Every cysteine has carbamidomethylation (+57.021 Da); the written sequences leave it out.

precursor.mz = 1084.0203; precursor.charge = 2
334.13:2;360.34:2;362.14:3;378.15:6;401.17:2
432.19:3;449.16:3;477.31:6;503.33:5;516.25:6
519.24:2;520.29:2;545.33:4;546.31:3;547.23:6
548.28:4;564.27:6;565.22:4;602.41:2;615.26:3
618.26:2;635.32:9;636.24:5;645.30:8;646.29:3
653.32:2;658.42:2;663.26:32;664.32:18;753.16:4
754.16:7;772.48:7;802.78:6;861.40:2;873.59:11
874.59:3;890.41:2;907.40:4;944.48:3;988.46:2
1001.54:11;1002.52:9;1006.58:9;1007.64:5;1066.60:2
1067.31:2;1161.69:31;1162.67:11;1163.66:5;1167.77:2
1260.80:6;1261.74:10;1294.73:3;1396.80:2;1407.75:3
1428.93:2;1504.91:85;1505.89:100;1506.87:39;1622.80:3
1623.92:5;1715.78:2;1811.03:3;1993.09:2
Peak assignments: {"545.33": "y5+", "658.42": "y6+", "772.48": "y7+", "873.59": "y8+", "944.48": "y9+", "1001.54": "y10+", "1161.69": "y11+", "1260.80": "y12+", "1407.75": "y13+", "1504.91": "y14+", "753.16": "y14++", "802.78": "y15++", "449.16": "b3+", "564.27": "b4+", "663.26": "b5+", "907.40": "b7+", "1006.58": "b8+", "1294.73": "b11+", "1622.80": "b14+", "1993.09": "b18+", "645.30": "b5-H2O+", "988.46": "b8-H2O+", "635.32": "a5+", "646.29": "b5-H2O+ isotope", "664.32": "b5+ isotope", "874.59": "y8+ isotope", "1002.52": "y10+ isotope", "1007.64": "b8+ isotope", "1162.67": "y11+ isotope"}
Top hit: WDFDVPFVCGATNLGEALR
Certainty: near certain
Chemical formula: C98H143N25O29S
Monoisotopic mass: 2166.0204 Da
Error: +2.6 ppm
Intensity explained: 54%
Backbone bonds with an ion: 13 of 18
Source protein: Pyridoxal 5'-phosphate synthase subunit PdxS (pdxS, A0A9X5LS62)
Species: Cutibacterium granulosum
Precursor neutral mass: 2166.026 Da
Order not shown by the fragments: W1-F3, G15-L18

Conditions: Organism(s): Cutibacterium granulosum DSM 20700. Digested with trypsin. MS/MS on Orbitrap Fusion Lumos, fragmentation by CID. Expect fragment mass errors of up to 0.5 m/z.